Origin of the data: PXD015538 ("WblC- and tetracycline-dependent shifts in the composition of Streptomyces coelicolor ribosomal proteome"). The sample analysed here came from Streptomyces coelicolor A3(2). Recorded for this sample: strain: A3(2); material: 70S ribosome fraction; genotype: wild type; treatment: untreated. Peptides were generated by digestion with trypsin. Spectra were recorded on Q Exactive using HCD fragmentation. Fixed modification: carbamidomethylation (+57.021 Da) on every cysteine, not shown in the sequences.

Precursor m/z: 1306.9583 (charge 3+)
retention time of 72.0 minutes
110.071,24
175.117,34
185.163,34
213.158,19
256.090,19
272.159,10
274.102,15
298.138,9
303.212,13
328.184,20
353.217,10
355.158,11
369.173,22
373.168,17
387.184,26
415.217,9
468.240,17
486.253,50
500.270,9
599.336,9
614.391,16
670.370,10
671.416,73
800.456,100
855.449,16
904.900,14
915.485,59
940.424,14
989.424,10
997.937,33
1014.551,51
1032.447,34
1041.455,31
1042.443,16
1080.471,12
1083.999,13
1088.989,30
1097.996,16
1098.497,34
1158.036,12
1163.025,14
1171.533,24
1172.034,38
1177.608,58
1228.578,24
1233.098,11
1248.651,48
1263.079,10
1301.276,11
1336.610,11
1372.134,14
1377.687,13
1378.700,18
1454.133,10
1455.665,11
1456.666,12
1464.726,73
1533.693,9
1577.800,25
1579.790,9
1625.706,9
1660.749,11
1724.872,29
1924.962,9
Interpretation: VLDSAIANAAHNYDHTDADSLFISEAYVDEGPTLKR
How sure: 99%
Precursor error: -4.5 ppm
Source protein: Large ribosomal subunit protein uL22 (rplV, Q9L0D5)
Location: 50-85
Measured neutral mass: 3917.853 Da
Residues the ladder does not order: V1-L2, N8-A9, A10-D14, H15-D17, A26-Y27, P32-L34
Peak assignments:
110.071,24 <imm. H>
175.117,34 <y1>
185.163,34 <a2>
213.158,19 <b2>
256.090,19 <internal-DSA-H2O>
272.159,10 <internal-SAI>
274.102,15 <internal-DSA>
298.138,9 <?>
303.212,13 <y2>
328.184,20 <b3>
353.217,10 <?>
355.158,11 <?>
369.173,22 <?>
373.168,17 <?>
387.184,26 <internal-LDSA>
415.217,9 <b4>
468.240,17 <b5-H2O>
486.253,50 <b5>
500.270,9 <?>
599.336,9 <b6>
614.391,16 <y5>
670.370,10 <b7>
671.416,73 <y6>
800.456,100 <y7>
855.449,16 <b9>
904.900,14 <b17++>
915.485,59 <y8>
940.424,14 <b18++>
989.424,10 <b19-NH3++>
997.937,33 <b19++>
1014.551,51 <y9>
1032.447,34 <b20-H2O++>
1041.455,31 <b20++>
1042.443,16 <?>
1080.471,12 <?>
1083.999,13 <?>
1088.989,30 <b21-H2O++>
1097.996,16 <b21++>
1098.497,34 <b21++ isotope>
1158.036,12 <?>
1163.025,14 <b22-NH3++>
1171.533,24 <b22++>
1172.034,38 <b22++ isotope>
1177.608,58 <?>
1228.578,24 <?>
1233.098,11 <?>
1248.651,48 <y11>
1263.079,10 <b24-NH3++>
1301.276,11 <precursor-NH3+++>
1336.610,11 <?>
1372.134,14 <?>
1377.687,13 <y12>
1378.700,18 <y12 isotope>
1454.133,10 <?>
1455.665,11 <b14>
1456.666,12 <b14 isotope>
1464.726,73 <y13>
1533.693,9 <?>
1577.800,25 <y14>
1579.790,9 <?>
1625.706,9 <?>
1660.749,11 <y30++>
1724.872,29 <y15>
1924.962,9 <?>